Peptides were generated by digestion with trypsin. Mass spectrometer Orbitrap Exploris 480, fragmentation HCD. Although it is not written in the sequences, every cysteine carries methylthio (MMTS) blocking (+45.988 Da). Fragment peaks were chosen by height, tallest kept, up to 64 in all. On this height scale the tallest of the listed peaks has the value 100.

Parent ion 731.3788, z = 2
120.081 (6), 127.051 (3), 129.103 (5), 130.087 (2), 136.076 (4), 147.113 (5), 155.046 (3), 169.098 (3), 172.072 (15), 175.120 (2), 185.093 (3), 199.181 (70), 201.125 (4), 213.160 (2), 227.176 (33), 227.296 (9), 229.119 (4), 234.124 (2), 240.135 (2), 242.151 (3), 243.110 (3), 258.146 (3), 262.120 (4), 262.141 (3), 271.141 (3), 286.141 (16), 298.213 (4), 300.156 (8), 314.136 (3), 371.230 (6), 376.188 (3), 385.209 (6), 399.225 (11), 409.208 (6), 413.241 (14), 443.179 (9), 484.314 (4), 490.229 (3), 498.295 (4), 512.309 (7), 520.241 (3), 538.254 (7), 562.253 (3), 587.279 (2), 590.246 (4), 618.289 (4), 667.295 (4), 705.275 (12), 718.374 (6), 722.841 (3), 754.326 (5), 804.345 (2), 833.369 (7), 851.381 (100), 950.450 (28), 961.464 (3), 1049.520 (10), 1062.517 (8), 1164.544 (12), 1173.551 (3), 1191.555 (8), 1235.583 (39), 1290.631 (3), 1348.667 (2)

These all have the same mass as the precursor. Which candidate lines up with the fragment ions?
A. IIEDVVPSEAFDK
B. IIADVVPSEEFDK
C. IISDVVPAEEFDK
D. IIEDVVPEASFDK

(B)

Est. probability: 99%
Identified fragments:
mz,ion
851.381,y7+
199.181,a2+
1235.583,y11+
227.176,b2+
950.450,y8+
286.141,int ADV
413.241,b4+
1164.544,y10+
705.275,int PSEEFD
399.225,int IADV
1049.520,y9+
443.179,int PSEE
300.156,int IAD
833.369,y7-H2O+
538.254,y4+
512.309,b5+
120.081,imm F
409.208,y3+
385.209,int ADVV
147.113,y1+
754.326,y6+
129.103,y1-H2O+
667.295,y5+
298.213,b3+
590.246,int PSEEF
484.314,a5+
314.136,int PSE
185.093,int PS
520.241,y4-H2O+
262.141,y2+
1348.667,y12+
130.087,y1-NH3+